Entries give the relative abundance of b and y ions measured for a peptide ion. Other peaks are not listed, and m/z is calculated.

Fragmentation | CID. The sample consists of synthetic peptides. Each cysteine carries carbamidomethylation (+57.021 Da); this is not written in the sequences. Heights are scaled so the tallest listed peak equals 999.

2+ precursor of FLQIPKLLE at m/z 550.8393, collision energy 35
251.665(1) = y4^2; 261.145(289) = y2; 261.160(289) = b2; 300.192(64) = y5^2
364.229(1) = b6^2; 374.229(10) = y3; 389.218(465) = b3; 420.763(286) = y7^2
420.771(286) = b7^2; 477.305(160) = y8^2; 477.313(160) = b8^2; 502.302(518) = b4
502.324(518) = y4; 599.355(999) = b5; 599.376(999) = y5; 712.460(434) = y6
727.450(12) = b6; 840.519(599) = y7; 840.534(599) = b7; 953.603(458) = y8
953.618(458) = b8

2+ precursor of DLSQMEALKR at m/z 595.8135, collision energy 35
175.119(42) = y1; 229.118(87) = b2; 303.214(77) = y2; 316.150(42) = b3
416.298(107) = y3; 438.242(63) = y7^2; 444.209(38) = b4; 481.758(999) = y8^2
487.335(251) = y4; 538.300(419) = y9^2; 575.249(44) = b5; 616.378(323) = y5
704.292(34) = b6; 747.418(393) = y6; 775.329(39) = b7; 875.477(152) = y7
888.413(50) = b8; 962.509(214) = y8; 1016.508(4) = b9

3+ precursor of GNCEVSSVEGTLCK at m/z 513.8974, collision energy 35
147.113(11) = y1; 172.072(76) = b2; 261.141(22) = y4^2; 307.143(50) = y2
332.102(96) = b3; 354.173(85) = y6^2; 420.228(44) = y3; 447.223(128) = y8^2
461.145(203) = b4; 490.740(272) = y9^2; 521.275(40) = y4; 540.274(41) = y10^2
560.213(999) = b5; 578.297(531) = y5; 604.795(70) = y11^2; 647.245(174) = b6
684.810(144) = y12^2; 707.339(330) = y6; 734.277(201) = b7; 741.832(25) = y13^2
806.408(5) = y7; 833.346(126) = b8; 962.388(19) = b9; 1019.410(2) = b10
1120.458(1) = b11

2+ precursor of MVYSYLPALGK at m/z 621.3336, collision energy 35
204.134(56) = y2; 231.116(232) = b2; 317.218(17) = y3; 381.231(1) = y7^2
388.255(12) = y4; 394.180(111) = b3; 481.212(102) = b4; 485.308(353) = y5
506.279(309) = y9^2; 555.813(15) = y10^2; 598.392(370) = y6; 644.275(72) = b5
757.359(228) = b6; 761.456(250) = y7; 848.488(307) = y8; 854.412(9) = b7
925.449(21) = b8; 1011.551(999) = y9; 1038.533(125) = b9; 1095.554(7) = b10
1110.619(25) = y10

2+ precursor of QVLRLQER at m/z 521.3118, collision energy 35
175.119(530) = y1; 228.134(83) = b2; 249.163(6) = b4^2; 273.156(4) = y4^2
304.162(112) = y2; 341.218(31) = b3; 351.206(42) = y5^2; 407.748(104) = y6^2
432.220(268) = y3; 434.256(49) = b7^2; 457.283(125) = y7^2; 497.319(122) = b4
545.304(608) = y4; 610.404(66) = b5; 701.405(19) = y5; 738.462(154) = b6
814.489(41) = y6; 867.505(999) = b7; 913.558(6) = y7

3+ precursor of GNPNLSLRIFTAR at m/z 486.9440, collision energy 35
172.072(70) = b2; 174.106(1) = y3^2; 175.119(8) = y1; 246.156(7) = y2
247.640(5) = y4^2; 269.124(2) = b3; 304.182(4) = y5^2; 347.204(23) = y3
382.232(22) = y6^2; 383.167(5) = b4; 426.738(17) = b8^2; 438.774(18) = y7^2
482.290(47) = y8^2; 494.272(37) = y4; 496.251(8) = b5; 538.832(28) = y9^2
556.814(17) = b10^2; 583.283(2) = b6; 595.854(23) = y10^2; 607.338(70) = b11^2
607.356(70) = y5; 642.857(4) = b12^2; 644.380(999) = y11^2; 696.367(2) = b7
701.402(5) = y12^2; 763.457(1) = y6; 852.469(2) = b8; 876.541(1) = y7
965.553(1) = b9; 1076.657(1) = y9